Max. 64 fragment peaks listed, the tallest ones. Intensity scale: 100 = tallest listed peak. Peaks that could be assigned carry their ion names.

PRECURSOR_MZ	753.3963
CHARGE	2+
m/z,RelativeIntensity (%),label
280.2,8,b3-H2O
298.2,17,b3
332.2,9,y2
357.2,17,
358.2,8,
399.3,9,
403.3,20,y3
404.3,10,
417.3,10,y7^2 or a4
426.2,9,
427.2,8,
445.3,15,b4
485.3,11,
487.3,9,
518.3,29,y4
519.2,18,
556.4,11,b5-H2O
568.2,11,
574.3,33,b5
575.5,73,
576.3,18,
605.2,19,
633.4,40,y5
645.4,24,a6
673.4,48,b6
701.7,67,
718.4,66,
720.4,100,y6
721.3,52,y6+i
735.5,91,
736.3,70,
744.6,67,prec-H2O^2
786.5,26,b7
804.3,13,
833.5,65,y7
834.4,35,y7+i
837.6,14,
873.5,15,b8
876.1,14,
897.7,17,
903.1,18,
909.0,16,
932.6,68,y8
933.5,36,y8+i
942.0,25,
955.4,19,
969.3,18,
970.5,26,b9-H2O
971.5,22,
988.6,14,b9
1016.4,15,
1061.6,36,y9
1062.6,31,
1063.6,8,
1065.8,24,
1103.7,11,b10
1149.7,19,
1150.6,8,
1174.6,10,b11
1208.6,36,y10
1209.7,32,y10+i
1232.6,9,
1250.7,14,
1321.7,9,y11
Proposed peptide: SPIFEVLSDDAK[Carbamidomethyl]K (moderate, 70%) or SPIFEVLSDDAKK[Carbamidomethyl] (very weak, 5%) or another sequence or form (very weak, 25%)
Positional isomers that this scan does not fully resolve.
Neutral mass: 1504.778 Da

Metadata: In terms of species, the sample is from Saccharomyces cerevisiae. The study asks whether the histone H3K4 methyltransferase complex SET1C/COMPASS interacts with and methylates the SWI/SNF remodeler subunit Snf2 in vivo. GFP-tagged Snf2 was affinity-purified with GFP nanobodies from wild-type and set1 deletion yeast strains (three biological replicates each, plus untagged controls), and co-purifying proteins and modifications were identified by LC-MS/MS. The protease used was trypsin. Note that the instrument was Orbitrap Fusion. Fragment tolerance: 0.5 m/z.